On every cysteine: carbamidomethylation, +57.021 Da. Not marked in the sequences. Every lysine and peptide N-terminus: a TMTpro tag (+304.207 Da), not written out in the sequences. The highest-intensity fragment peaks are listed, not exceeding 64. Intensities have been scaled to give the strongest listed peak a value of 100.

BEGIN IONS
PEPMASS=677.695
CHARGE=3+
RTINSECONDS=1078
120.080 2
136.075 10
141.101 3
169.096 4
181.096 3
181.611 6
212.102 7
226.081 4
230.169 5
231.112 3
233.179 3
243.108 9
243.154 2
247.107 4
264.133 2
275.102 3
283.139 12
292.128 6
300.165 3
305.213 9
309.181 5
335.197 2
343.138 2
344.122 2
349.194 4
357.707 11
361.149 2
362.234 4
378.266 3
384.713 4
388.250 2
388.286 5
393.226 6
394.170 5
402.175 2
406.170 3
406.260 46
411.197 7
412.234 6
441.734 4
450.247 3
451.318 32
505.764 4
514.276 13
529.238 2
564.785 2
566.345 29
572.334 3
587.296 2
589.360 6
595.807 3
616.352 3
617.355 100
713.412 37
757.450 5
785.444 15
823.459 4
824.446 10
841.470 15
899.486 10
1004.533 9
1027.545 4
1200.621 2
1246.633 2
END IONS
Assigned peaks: imm(F) (120.080), imm(Y) (136.075), internal PA-CO (141.101), internal PA (169.096), internal PN (212.102), internal NQ (243.108), internal QY-CO (264.133), internal NPA (283.139), internal QY (292.128), tag ion (305.213), a1 (378.266), internal NQY (406.170), b1 (406.260), internal PANQ (411.197), y4-H2O²⁺ (412.234), y1 (451.318), y2 (566.345), a3 (589.360), b3 (617.355), y3 (713.412), a5 (757.450), b5 (785.444), y4-H2O (823.459), y4-NH3 (824.446), y4 (841.470), b6 (899.486), y5 (1004.533), b7 (1027.545), y7 (1246.633)
Candidates:
#1 TPNPANQYQFDK: near certain
Calculated monoisotopic mass: 2030.0718 Da
Backbone bonds with an ion: 9 of 11
Protein: THO complex subunit 5 (THOC5, Q13769)
Protein's organism: Homo sapiens

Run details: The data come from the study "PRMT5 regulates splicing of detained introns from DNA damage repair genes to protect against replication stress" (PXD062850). Derived from Homo sapiens. Conditions of this sample: material: Merkel cell carcinoma cells. The sample was digested using trypsin. Instrument and fragmentation method: Orbitrap Eclipse, HCD.